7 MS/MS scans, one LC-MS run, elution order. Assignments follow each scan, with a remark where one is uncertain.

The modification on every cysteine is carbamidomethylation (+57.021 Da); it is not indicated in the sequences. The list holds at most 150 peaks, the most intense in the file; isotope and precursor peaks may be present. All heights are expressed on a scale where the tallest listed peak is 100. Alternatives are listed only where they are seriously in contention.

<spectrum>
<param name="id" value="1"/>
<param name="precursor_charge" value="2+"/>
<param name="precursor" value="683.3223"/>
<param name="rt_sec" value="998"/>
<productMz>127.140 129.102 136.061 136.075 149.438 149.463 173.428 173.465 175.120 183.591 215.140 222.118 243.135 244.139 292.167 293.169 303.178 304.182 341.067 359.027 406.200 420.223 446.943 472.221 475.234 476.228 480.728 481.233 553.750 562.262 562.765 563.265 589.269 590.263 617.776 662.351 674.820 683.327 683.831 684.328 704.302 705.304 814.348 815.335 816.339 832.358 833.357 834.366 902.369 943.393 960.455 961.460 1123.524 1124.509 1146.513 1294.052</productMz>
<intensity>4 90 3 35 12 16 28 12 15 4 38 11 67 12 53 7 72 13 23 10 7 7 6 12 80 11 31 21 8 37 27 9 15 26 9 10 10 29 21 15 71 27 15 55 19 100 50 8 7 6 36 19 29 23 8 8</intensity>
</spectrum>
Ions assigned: 175.120 y1, 303.178 y3, 475.234 y5, 704.302 y7, 832.358 y8, 960.455 y9, 480.728 y9^2+, 1123.524 y10, 562.262 y10^2+, 243.135 b2, 406.200 b3, 662.351 b5, 814.348 y8-18, 815.335 y8-17, 472.221 y9-17^2+, 553.750 y10-17^2+, 617.776 y11-18^2+, 215.140 a2, 674.820 prec-17^2+, 683.327 prec^2+, 292.167 int YK, 420.223 int YKQ, 136.075 immonium Y, 244.139 b2 isotope, 293.169 int YK isotope, 304.182 y3 isotope, 481.233 y9^2+ isotope, 562.765 y10^2+ isotope, 563.265 y10^2+ 2nd isotope, 683.831 prec^2+ isotope, 684.328 prec^2+ 2nd isotope, 705.304 y7 isotope, 816.339 y8-17 isotope, 833.357 y8 isotope, 834.366 y8 2nd isotope, 961.460 y9 isotope
Possible identities:
#1 LEYKQNN[+0.9840]GDAGR (fairly high)
#2 LEYKQN[+0.9840]NGDAGR (very low)
Same sequence; the site is what is uncertain.
Mods: deamidation on N7

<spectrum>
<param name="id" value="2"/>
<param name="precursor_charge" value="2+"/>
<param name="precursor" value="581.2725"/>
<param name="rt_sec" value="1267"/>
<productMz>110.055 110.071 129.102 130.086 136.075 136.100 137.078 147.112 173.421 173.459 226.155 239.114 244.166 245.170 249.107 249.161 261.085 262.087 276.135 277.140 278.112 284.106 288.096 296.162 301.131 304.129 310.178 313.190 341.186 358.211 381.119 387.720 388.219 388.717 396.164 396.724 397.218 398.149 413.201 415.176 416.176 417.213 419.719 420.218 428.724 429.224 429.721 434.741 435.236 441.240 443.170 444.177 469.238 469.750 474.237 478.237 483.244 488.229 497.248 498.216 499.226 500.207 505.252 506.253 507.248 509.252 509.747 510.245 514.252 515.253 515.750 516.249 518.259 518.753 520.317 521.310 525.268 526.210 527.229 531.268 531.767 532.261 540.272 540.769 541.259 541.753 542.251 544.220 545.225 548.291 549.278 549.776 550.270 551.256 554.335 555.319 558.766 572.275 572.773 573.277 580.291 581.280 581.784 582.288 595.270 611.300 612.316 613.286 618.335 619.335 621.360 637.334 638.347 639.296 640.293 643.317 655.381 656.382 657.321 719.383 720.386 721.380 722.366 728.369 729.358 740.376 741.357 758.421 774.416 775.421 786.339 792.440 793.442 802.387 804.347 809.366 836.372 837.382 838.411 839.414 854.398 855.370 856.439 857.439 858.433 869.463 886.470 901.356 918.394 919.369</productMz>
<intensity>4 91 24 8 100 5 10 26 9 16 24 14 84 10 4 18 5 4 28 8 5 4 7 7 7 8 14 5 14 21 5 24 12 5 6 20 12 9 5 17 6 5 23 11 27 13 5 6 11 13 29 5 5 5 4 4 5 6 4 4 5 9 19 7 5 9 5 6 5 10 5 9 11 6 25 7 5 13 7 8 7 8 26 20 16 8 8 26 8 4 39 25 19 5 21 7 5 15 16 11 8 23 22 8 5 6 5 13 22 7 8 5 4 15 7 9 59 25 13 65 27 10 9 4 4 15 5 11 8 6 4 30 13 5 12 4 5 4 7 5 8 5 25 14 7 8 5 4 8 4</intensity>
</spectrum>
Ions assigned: 147.112 y1, 244.166 y2, 358.211 y3, 505.252 y4, 618.335 y5, 719.383 y6, 856.439 y7, 428.724 y7^2+, 443.170 b3, 544.220 b4, 804.347 b6, 918.394 b7, 129.102 y1-18, 130.086 y1-17, 226.155 y2-18, 341.186 y3-17, 488.229 y4-17, 554.335 y5-64, 655.381 y6-64, 792.440 y7-64, 396.724 y7-64^2+, 419.719 y7-18^2+, 288.096 b2-18, 526.210 b4-18, 639.296 b5-18, 786.339 b6-18, 901.356 b7-17, 499.226 b8-18^2+, 278.112 a2, 415.176 a3, 549.278 prec-64^2+, 572.275 prec-18^2+, 572.773 prec-17^2+, 581.280 prec^2+, 239.114 int HT, 262.087 int M[+15.9949]N, 301.131 int YH, 110.071 immonium H, 136.075 immonium Y, 137.078 immonium Y isotope, 245.170 y2 isotope, 416.176 a3 isotope, 420.218 y7-18^2+ isotope, 429.224 y7^2+ isotope, 444.177 b3 isotope, 506.253 y4 isotope, 545.225 b4 isotope, 549.776 prec-64^2+ isotope, 573.277 prec-17^2+ isotope, 581.784 prec^2+ isotope, 582.288 prec^2+ 2nd isotope, 619.335 y5 isotope, 656.382 y6-64 isotope, 720.386 y6 isotope, 793.442 y7-64 isotope, 857.439 y7 isotope
Possible identities:
#1 [+27.9949]-NYHTLM[+15.9949]NPK (fairly high)
Mods: formylation on the N-terminus and oxidation on M6

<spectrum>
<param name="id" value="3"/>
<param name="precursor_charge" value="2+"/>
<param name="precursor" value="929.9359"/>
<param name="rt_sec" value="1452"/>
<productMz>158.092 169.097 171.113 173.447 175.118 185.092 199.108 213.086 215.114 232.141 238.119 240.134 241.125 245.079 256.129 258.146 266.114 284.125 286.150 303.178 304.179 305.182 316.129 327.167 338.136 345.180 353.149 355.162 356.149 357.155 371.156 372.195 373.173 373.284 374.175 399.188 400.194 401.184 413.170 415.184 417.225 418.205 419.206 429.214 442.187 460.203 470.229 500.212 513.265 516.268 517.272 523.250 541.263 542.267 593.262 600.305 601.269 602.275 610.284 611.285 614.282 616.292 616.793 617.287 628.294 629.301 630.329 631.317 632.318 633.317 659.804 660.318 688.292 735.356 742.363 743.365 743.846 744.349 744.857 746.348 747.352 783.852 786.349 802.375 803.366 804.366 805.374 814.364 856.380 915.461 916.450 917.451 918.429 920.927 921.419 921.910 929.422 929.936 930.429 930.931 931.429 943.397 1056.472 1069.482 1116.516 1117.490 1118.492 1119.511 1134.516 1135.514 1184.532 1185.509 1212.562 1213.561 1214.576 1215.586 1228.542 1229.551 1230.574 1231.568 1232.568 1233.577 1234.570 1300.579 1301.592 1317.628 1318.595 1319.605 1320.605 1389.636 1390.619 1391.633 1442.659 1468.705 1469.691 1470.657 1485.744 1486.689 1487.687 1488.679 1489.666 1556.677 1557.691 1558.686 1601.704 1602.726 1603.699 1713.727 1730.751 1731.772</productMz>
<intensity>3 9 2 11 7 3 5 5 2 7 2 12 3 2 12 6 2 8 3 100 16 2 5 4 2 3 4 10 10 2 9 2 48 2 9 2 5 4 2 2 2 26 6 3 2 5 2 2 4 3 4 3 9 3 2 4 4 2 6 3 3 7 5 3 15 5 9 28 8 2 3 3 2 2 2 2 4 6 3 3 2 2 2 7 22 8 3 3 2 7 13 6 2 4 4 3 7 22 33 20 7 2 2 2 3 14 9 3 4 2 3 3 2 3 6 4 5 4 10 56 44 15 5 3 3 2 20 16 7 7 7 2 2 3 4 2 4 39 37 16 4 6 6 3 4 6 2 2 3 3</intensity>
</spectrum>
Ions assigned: -
Possible identities: not identified

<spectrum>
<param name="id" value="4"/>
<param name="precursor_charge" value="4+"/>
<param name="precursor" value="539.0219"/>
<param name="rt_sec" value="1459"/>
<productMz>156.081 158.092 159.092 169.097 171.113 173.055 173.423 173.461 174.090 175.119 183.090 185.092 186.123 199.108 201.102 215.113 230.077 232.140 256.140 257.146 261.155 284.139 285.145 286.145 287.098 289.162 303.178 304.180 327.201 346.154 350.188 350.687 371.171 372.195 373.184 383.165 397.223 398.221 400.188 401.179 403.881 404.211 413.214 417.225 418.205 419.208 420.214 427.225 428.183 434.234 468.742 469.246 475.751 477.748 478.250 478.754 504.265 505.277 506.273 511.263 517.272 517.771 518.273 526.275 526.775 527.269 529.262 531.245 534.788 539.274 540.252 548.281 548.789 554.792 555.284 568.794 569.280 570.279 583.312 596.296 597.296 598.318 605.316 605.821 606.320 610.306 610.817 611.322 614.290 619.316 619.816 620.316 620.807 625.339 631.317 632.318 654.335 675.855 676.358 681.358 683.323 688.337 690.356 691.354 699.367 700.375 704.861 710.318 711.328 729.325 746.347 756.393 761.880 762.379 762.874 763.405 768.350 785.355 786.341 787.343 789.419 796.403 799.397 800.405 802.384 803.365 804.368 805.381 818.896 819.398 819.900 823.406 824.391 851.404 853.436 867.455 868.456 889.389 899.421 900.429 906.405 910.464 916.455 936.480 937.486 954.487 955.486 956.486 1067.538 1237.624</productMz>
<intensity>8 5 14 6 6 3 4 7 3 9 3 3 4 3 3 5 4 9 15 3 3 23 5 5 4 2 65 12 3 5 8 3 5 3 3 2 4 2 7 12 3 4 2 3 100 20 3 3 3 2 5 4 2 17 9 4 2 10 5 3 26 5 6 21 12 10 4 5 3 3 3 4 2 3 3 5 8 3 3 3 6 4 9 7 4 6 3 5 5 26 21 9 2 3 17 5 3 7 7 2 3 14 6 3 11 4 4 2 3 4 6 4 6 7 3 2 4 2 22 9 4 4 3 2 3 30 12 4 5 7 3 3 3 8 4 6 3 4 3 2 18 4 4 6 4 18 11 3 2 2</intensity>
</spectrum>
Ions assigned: 175.119 y1, 232.140 y2, 303.178 y3, 418.205 y4, 517.272 y5, 631.317 y6, 746.347 y7, 803.365 y8, 916.455 y9, 199.108 b2, 327.201 b3, 699.367 b6, 350.188 b6^2+, 867.455 b8, 434.234 b8^2+, 954.487 b9, 477.748 b9^2+, 526.275 b10^2+, 1237.624 b11, 619.316 b11^2+, 413.214 b11^3+, 675.855 b12^2+, 761.880 b14^2+, 818.896 b15^2+, 158.092 y1-17, 215.113 y2-17, 401.179 y4-17, 614.290 y6-17, 729.325 y7-17, 786.341 y8-17, 899.421 y9-17, 681.358 b6-18, 936.480 b9-18, 468.742 b9-18^2+, 610.306 b11-18^2+, 171.113 a2, 169.097 int PA, 173.055 int GD, 185.092 int SP, 230.077 int DN, 284.139 int PW, 287.098 int GDN, 371.171 int SPW, 397.223 int PWL, 598.318 int PKKED, 159.092 immonium W, 285.145 int PW isotope, 304.180 y3 isotope, 350.687 b6^2+ isotope, 419.208 y4 isotope, 420.214 y4 2nd isotope, 469.246 b9-18^2+ isotope, 478.250 b9^2+ isotope, 478.754 b9^2+ 2nd isotope, 518.273 y5 isotope, 526.775 b10^2+ isotope, 619.816 b11^2+ isotope, 620.316 b11^2+ 2nd isotope, 632.318 y6 isotope, 676.358 b12^2+ isotope, 700.375 b6 isotope, 762.379 b14^2+ isotope, 762.874 b14^2+ 2nd isotope, 787.343 y8-17 isotope, 804.368 y8 isotope, 819.398 b15^2+ isotope, 819.900 b15^2+ 2nd isotope, 868.456 b8 isotope, 900.429 y9-17 isotope, 937.486 b9-18 isotope, 955.486 b9 isotope, 956.486 b9 2nd isotope
Possible identities:
#1 TPKKEDPASPWLGDNVN[+0.9840]AGR (high)
Mods: deamidation on N17

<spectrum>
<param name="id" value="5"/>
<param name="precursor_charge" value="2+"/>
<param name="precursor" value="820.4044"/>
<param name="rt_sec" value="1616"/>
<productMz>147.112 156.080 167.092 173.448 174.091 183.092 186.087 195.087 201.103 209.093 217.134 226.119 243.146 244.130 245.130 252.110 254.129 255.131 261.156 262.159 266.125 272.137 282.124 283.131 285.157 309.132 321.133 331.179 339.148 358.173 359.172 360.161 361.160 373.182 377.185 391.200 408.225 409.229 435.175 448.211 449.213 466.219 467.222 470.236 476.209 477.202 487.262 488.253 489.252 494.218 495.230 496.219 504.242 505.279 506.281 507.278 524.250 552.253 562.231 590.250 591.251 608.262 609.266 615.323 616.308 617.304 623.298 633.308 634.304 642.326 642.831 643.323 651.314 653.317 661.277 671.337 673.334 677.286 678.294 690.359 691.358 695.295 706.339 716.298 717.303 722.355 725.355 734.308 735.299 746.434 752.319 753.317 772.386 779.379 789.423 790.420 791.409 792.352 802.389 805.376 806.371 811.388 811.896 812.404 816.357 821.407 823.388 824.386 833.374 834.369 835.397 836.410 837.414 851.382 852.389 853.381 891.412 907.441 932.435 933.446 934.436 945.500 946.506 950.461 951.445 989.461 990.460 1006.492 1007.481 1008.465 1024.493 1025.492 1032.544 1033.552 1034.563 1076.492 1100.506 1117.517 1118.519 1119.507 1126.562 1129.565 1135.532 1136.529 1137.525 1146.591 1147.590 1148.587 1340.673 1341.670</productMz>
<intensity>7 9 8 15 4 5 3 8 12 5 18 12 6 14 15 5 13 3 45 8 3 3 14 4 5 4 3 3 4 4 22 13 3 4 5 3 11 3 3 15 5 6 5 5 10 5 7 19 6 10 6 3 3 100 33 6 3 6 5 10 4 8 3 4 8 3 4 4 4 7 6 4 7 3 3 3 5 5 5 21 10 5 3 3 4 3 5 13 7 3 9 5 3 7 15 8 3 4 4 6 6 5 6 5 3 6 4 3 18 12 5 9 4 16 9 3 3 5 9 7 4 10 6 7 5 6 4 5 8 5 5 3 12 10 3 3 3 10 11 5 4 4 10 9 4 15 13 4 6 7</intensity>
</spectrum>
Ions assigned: 147.112 y1, 261.156 y2, 408.225 y3, 505.279 y4, 690.359 y6, 789.423 y7, 945.500 y9, 1032.544 y10, 1146.591 y11, 642.326 y12^2+, 1340.673 y13, 494.218 b4, 608.262 b5, 695.295 b6, 752.319 b7, 851.382 b8, 950.461 b9, 1007.481 b10, 504.242 b10^2+, 1135.532 b11, 243.146 y2-18, 244.130 y2-17, 391.200 y3-17, 488.253 y4-17, 616.308 y5-17, 673.334 y6-17, 772.386 y7-17, 1129.565 y11-17, 282.124 b2-18, 339.148 b3-18, 476.209 b4-18, 590.250 b5-18, 677.286 b6-18, 734.308 b7-18, 735.299 b7-17, 833.374 b8-18, 932.435 b9-18, 989.461 b10-18, 495.230 b10-18^2+, 1117.517 b11-18, 1118.519 b11-17, 201.103 a1, 272.137 a2, 466.219 a4, 823.388 a8, 811.388 prec-18^2+, 811.896 prec-17^2+, 167.092 int GH-28, 186.087 int GQ, 195.087 int GH, 217.134 int PF-28, 226.119 int QP, 245.130 int PF, 252.110 int HN, 266.125 int AGH, 285.157 int VGQ, 309.132 int GHN, 358.173 int NSGV, 359.172 int PFN, 262.159 y2 isotope, 409.229 y3 isotope, 489.252 y4-17 isotope, 506.281 y4 isotope, 591.251 b5-18 isotope, 609.266 b5 isotope, 642.831 y12^2+ isotope, 691.358 y6 isotope, 753.317 b7 isotope, 790.420 y7 isotope, 812.404 prec-17^2+ isotope, 824.386 a8 isotope, 852.389 b8 isotope, 933.446 b9-18 isotope, 946.506 y9 isotope, 990.460 b10-18 isotope, 1033.552 y10 isotope, 1034.563 y10 2nd isotope, 1136.529 b11 isotope, 1137.525 b11 2nd isotope, 1147.590 y11 isotope, 1148.587 y11 2nd isotope, 1341.670 y13 isotope
Possible identities:
#1 [+42.0106]-WAGHNSGVVGQPFNK (fairly high)
Mods: acetylation on the N-terminus

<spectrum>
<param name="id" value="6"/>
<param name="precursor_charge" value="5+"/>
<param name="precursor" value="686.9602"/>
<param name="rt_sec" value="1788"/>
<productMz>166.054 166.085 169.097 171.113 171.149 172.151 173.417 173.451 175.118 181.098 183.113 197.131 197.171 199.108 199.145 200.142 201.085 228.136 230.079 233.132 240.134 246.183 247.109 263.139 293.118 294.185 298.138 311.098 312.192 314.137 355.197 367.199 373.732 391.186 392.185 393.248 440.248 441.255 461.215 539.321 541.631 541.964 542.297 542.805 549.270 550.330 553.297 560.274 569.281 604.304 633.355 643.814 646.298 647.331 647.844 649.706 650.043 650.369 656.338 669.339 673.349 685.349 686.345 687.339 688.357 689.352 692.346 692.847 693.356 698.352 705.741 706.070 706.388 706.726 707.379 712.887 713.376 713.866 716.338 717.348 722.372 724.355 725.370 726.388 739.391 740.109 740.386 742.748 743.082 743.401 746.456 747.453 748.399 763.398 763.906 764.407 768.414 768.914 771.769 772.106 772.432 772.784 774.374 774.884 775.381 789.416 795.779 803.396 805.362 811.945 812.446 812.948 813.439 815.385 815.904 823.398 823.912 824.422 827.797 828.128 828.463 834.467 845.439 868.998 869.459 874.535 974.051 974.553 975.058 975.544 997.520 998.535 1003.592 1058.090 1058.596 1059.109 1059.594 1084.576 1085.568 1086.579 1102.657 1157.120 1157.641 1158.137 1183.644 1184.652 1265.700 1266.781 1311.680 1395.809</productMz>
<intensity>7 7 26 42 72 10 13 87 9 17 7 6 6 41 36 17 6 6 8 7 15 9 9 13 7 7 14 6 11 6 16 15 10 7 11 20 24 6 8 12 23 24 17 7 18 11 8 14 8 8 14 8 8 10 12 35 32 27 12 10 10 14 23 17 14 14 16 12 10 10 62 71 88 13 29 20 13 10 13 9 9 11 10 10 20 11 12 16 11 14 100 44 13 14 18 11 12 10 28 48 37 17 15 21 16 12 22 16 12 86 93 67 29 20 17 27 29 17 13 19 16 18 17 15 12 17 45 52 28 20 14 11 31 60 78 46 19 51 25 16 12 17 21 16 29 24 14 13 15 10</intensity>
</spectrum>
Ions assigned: 246.183 y2, 393.248 y3, 197.131 y3^2+, 706.388 y6, 834.467 y7, 997.520 y8, 199.145 b2, 367.199 b7^2+, 975.544 b9, 689.352 y6-17, 712.887 y12-18^2+, 713.376 y12-17^2+, 763.398 y13-18^2+, 763.906 y13-17^2+, 811.945 y14-18^2+, 171.149 a2, 312.192 int LPT, 314.137 int PTD, 392.185 int YEV, 560.274 int PTDFV, 172.151 a2 isotope, 764.407 y13-17^2+ isotope, 812.446 y14-18^2+ isotope, 812.948 y14-18^2+ 2nd isotope
Possible identities:
#1 VVGPKDHNKYEVYM[+15.9949]LPTFQVAYKPTDFVK as its M+1 isotope (very low)

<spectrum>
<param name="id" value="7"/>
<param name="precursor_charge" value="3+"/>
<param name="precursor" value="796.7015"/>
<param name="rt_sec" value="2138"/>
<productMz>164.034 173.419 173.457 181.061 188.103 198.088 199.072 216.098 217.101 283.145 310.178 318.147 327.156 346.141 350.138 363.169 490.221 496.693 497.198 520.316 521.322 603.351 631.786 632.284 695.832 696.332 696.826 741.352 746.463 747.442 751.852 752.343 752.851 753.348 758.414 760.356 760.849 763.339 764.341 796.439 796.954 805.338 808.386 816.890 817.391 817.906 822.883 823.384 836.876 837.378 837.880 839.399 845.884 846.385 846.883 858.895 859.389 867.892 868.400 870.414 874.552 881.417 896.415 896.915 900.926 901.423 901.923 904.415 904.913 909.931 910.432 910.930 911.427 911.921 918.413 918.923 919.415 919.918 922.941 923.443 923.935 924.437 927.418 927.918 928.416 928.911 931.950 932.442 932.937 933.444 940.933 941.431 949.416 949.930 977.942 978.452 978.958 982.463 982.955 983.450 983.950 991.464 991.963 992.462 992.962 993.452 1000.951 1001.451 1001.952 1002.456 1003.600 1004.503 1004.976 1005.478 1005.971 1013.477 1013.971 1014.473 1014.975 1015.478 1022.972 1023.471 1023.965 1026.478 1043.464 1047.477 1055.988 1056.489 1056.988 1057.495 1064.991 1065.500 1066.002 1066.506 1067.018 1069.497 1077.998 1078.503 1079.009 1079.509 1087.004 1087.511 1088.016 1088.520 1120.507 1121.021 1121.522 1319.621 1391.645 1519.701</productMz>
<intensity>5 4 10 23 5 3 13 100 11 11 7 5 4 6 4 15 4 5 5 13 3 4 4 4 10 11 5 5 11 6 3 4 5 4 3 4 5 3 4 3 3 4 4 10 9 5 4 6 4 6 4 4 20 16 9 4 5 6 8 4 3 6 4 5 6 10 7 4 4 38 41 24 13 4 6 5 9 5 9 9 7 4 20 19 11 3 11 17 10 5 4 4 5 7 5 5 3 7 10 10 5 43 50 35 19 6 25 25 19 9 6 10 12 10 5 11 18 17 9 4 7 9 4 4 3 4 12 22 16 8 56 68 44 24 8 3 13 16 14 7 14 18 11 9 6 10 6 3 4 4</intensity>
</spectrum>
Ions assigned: 310.178 y2, 520.316 y4, 758.414 y6, 931.950 y15^2+, 1013.477 y16^2+, 1087.004 y17^2+, 216.098 b2, 363.169 b3, 603.351 y5-18, 922.941 y15-18^2+, 1004.976 y16-17^2+, 1077.998 y17-18^2+, 198.088 b2-18, 199.072 b2-17, 346.141 b3-17, 188.103 a2, 350.138 int YGE, 217.101 b2 isotope, 521.322 y4 isotope, 923.443 y15-18^2+ isotope, 1005.478 y16-17^2+ isotope, 1005.971 y16-17^2+ 2nd isotope, 1013.971 y16^2+ isotope, 1014.473 y16^2+ 2nd isotope, 1014.975 y16^2+ 3rd isotope, 1078.503 y17-18^2+ isotope, 1079.009 y17-18^2+ 2nd isotope, 1079.509 y17-18^2+ 3rd isotope, 1087.511 y17^2+ isotope, 1088.016 y17^2+ 2nd isotope, 1088.520 y17^2+ 3rd isotope
Possible identities:
#1 SQFYGEIEAYLYQHTPLYK with a calcium ion in place of two protons (+37.947 Da); the site is not settled (low)

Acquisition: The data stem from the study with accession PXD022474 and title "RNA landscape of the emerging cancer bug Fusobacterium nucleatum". Material from Fusobacterium nucleatum subsp. nucleatum ATCC 23726 was analysed. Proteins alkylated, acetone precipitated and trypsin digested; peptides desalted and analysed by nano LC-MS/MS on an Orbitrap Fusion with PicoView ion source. Sample conditions: strain: ATCC 23726. The peptides result from digestion with trypsin. Mass spectrometer: Orbitrap Fusion. Fragmentation method: HCD.